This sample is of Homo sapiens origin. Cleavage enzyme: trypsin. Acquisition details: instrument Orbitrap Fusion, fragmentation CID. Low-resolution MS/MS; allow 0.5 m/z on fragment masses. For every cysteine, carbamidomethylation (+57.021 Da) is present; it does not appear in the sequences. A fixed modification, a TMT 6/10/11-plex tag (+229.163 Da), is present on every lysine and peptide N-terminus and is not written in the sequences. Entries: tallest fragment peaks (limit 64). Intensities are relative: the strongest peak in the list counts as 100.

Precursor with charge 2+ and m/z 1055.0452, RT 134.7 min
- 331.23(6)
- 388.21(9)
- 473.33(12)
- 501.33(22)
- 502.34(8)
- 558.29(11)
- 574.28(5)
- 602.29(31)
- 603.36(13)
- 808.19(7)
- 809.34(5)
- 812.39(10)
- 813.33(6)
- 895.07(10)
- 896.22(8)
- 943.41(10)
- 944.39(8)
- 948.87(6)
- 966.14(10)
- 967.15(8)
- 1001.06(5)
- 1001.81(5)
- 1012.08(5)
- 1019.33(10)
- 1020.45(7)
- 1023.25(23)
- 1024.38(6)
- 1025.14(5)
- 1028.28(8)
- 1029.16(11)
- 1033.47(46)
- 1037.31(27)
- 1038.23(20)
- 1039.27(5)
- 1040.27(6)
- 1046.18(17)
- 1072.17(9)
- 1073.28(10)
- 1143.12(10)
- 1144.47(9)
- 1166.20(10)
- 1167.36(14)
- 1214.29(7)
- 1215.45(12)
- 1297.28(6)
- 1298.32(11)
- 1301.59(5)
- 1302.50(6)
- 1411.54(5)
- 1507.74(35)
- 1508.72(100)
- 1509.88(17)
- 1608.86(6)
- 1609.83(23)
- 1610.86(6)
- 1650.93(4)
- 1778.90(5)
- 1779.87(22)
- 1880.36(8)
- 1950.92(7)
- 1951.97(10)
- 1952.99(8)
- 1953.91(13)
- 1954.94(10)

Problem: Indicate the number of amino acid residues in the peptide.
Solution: 19 residues in total.

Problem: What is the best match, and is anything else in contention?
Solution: TGLTPLMEAASGGYAEVGR
Chance of being right: 0.99
Alternatives: none close

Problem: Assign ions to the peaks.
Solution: y15 = 1507.74; b4 = 602.29; y11 = 1037.31; b3 = 501.33; y11+i = 1038.23; prec-H2O^2 = 1046.18; b4+i = 603.36; a3 = 473.33; y10 = 966.14; b7 = 943.41; y11-H2O = 1019.33; y12 = 1166.20; y9 = 895.07; b6 = 812.39; b2 = 388.21; y10+i = 967.15; b3+i = 502.34; y8 = 808.19; y16 = 1608.86; b6+i = 813.33; a4 = 574.28; b11 = 1301.59; y8+i = 809.34

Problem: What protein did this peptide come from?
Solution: Ankyrin repeat and KH domain-containing protein 1 (ANKHD1, Q8IWZ3), residues 1256 to 1274; number of other genes with the same peptide: 1.

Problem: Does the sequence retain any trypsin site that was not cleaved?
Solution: The peptide contains none.